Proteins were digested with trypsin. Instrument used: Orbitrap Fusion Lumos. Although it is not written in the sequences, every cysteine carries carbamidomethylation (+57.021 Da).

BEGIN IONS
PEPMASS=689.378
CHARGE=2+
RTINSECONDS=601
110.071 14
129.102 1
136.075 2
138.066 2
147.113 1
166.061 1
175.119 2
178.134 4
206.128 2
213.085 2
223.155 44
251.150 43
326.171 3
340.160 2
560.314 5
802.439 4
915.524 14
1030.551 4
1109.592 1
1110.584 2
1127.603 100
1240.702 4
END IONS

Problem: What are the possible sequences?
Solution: HLPDLIESGQLR
Probability correct: 99%

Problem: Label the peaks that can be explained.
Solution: 175.119: y1; 560.314: y5; 802.439: y7; 915.524: y8; 1030.551: y9; 1127.603: y10; 251.150: b2; 1109.592: y10-H2O; 1110.584: y10-NH3; 223.155: a2; 213.085: int(PD); 326.171: int(LPD); 110.071: immonium H

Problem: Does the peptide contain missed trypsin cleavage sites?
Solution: None.

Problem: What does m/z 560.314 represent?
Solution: m/z 560.314 is assigned as y5, that is, the last 5 residues (SGQLR), charge 1+.

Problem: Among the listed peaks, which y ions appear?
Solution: y1, y5, y7, y8, y9 and y10.

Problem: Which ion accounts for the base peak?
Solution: m/z 1127.603 is assigned as y10, that is, the last 10 residues (PDLIESGQLR), charge 1+.